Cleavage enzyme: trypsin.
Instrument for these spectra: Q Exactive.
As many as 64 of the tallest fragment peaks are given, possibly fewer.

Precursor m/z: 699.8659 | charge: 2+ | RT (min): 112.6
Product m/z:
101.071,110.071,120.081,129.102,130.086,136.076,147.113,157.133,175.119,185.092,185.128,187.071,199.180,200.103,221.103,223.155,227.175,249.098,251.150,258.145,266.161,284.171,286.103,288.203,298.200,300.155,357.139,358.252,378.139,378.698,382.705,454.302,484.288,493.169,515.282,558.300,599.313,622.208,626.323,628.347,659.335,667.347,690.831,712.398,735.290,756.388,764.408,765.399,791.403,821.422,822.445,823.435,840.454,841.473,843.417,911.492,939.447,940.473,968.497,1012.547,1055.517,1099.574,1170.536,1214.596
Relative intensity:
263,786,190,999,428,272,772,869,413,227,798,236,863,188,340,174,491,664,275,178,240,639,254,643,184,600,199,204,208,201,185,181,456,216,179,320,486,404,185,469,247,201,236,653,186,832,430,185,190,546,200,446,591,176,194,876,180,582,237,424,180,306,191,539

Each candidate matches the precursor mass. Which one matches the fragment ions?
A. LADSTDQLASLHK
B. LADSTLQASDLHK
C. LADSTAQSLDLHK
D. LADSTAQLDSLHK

D

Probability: 0.99
Labelled peaks: immonium Q (101.071); immonium H (110.071); y(1)-H2O (129.102); y(1)-NH3 (130.086); y(1) (147.113); a(2) (157.133); b(2) (185.128); y(2)-H2O (266.161); y(2) (284.171); b(3) (300.155); y(4) (484.288); y(5) (599.313); y(6) (712.398); y(7)-H2O (822.445); y(7)-NH3 (823.435); y(7) (840.454); y(8) (911.492); y(9) (1012.547); y(10) (1099.574); y(11) (1214.596)